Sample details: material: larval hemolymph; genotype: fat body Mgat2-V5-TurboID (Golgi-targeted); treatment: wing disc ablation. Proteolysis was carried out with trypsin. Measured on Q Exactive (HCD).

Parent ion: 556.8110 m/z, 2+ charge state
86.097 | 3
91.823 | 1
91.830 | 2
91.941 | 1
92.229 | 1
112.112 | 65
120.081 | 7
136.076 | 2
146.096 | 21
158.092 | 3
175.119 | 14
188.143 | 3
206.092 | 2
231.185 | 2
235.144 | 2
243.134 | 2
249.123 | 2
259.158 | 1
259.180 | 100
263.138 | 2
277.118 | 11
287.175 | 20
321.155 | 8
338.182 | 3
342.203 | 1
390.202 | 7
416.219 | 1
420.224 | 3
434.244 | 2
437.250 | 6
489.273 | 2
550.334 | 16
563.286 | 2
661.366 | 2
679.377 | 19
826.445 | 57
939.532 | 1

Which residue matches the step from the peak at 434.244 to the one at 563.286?
The spacing of 129.042 matches glutamate (E), whose residue mass is 129.043.

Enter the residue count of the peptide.
8 residues in total.

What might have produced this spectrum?
[+26.0157]-FLFEIVYR 90%

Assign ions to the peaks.
175.119 → y1
338.182 → y2
437.250 → y3
550.334 → y4
679.377 → y5
826.445 → y6
939.532 → y7
287.175 → b2
434.244 → b3
563.286 → b4
158.092 → y1-NH3
321.155 → y2-NH3
420.224 → y3-NH3
661.366 → y5-H2O
146.096 → a1
259.180 → a2
235.144 → int. VY-CO
243.134 → int. EI
249.123 → int. FE-CO
263.138 → int. VY
277.118 → int. FE
342.203 → int. EIV
390.202 → int. LFE
489.273 → int. FEIV
86.097 → immonium L/I
120.081 → immonium F
136.076 → immonium Y

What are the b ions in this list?
b2, b3 and b4.

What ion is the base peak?
Identity of m/z 259.180: a2 - the first 2 residues (FL), charge 1+, minus CO.

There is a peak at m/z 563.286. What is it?
m/z 563.286 represents b4, namely the first 4 residues (FLFE), charge 1+.